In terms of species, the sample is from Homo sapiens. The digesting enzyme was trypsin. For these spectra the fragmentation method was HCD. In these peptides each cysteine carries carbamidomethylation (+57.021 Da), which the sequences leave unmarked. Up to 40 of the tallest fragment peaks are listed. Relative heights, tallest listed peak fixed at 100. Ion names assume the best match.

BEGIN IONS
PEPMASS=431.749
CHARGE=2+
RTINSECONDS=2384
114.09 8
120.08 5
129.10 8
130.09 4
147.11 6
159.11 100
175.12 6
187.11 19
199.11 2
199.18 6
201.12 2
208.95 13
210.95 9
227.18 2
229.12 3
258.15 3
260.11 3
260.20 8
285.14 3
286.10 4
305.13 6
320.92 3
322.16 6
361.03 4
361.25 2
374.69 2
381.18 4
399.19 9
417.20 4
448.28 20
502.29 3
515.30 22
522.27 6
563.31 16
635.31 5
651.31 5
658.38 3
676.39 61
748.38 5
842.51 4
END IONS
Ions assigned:
y1-H2O	129.10
y1-NH3	130.09
y1	147.11
a2	159.11
b2	187.11
LD-CO internal	201.12
LD internal	229.12
y2	260.20
y3	361.25
LDST internal	417.20
y4	448.28
y5	563.31
y6-H2O	658.38
y6	676.39
Assignment: SVLDSTLK [0.99]
Elemental formula: C37H67N9O14
Theoretical neutral mass: 861.4807 Da
Cleavages seen: 6 of 7
From protein: Midasin (MDN1, Q9NU22)
Position in protein: 3049-3056
Species: Homo sapiens
Precursor neutral mass: 861.483 Da
Order not shown by the fragments: S1-V2